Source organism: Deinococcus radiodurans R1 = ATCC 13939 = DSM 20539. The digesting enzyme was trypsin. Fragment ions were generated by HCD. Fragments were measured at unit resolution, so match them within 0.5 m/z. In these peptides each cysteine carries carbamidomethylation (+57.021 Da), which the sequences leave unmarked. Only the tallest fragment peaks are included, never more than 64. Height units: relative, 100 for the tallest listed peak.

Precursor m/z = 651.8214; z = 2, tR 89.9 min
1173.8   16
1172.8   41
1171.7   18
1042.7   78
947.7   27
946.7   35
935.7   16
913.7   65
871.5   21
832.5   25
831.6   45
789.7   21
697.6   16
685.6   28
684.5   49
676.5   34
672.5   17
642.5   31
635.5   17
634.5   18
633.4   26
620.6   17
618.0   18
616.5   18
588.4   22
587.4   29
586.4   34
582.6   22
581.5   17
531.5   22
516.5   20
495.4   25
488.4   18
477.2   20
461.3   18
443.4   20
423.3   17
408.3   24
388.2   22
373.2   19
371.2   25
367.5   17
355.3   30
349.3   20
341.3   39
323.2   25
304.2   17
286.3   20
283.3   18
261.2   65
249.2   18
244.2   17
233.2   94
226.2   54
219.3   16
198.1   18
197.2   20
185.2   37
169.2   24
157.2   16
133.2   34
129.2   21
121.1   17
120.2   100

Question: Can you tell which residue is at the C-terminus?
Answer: Residue: lysine (K).

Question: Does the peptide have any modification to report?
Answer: The answer is no.

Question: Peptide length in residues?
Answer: 11 residues.

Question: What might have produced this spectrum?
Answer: LFEGDVFSFNK, 99%

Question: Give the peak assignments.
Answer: 120.2 = imm F; 233.2 = a2; 1042.7 = y9 or b9; 913.7 = y8; 261.2 = y2; 642.5 = y5; 633.4 = a6; 495.4 = y4; 408.3 = y3; 129.2 = y1-H2O; 1171.7 = y10-H2O

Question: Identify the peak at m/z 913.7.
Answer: At m/z 913.7: y8, corresponding to the last 8 residues (GDVFSFNK), charge 1+.

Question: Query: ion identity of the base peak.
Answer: Ion imm F is the peak at m/z 120.2: the immonium ion of phenylalanine.

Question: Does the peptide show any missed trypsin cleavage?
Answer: Zero.

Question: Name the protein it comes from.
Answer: G5 domain-containing protein (DR_0009, Q9RYE0), residues 253 to 263.